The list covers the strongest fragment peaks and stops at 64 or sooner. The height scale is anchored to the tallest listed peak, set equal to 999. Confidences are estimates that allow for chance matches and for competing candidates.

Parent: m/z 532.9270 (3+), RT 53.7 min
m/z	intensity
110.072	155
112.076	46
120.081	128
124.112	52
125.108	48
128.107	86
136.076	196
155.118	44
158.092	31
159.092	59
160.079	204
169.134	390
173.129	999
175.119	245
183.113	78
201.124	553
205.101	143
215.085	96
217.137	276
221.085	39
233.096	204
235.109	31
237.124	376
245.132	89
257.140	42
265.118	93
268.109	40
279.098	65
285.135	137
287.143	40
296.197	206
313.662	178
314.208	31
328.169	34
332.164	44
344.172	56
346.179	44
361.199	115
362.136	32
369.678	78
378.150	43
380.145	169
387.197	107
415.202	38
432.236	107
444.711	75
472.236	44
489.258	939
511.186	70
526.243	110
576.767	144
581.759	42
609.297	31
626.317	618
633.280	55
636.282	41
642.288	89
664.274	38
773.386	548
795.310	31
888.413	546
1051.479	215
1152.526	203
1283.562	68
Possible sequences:
1) ISIMTYDFHGAWR (99%)
Modified residues: none
Calculated mass: 1595.7555 Da
Explained intensity: 84%
Cleavages seen: 11 of 12
Protein match: Chitinase-3-like protein 1 (CHI3L1, P36222)
Position in protein: 201-213
Residues the ladder does not order: I1-S2
Fragment ions: 173.129 (a(2)) | 489.258 (y(4)) | 626.317 (y(5)) | 201.124 (b(2)) | 773.386 (y(6)) | 888.413 (y(7)) | 237.124 (TY-CO internal) | 175.119 (y(1)) | 1051.479 (y(8)) | 296.197 (b(3)-H2O) | 233.096 (MT internal) | 1152.526 (y(9)) | 136.076 (imm Y) | 313.662 (y(5)++) | 380.145 (TYD internal) | 110.072 (imm H) | 576.767 (y(9)++) | 205.101 (MT-CO internal) | 285.135 (FH internal) | 120.081 (imm F) | 361.199 (y(2)) | 526.243 (y(8)++) | 387.197 (y(6)++) | 432.236 (y(3)) | 215.085 (MT-H2O internal) | 265.118 (TY internal) | 642.288 (y(10)++) | 245.132 (y(4)++) | 183.113 (b(2)-H2O) | 444.711 (y(7)++) | 511.186 (MTYD internal) | 1283.562 (y(10)) | 279.098 (YD internal) | 159.092 (imm W) | 344.172 (y(2)-NH3) | 633.280 (y(10)-H2O++) | 332.164 (SIM internal) | 346.179 (IMT internal) | 472.236 (y(4)-NH3) | 257.140 (FH-CO internal) | 328.169 (IMT-H2O internal) | 362.136 (TYD-H2O internal) | 158.092 (y(1)-NH3) | 314.208 (b(3))

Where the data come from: The sample comes from Homo sapiens. Fragmentation mode: HCD.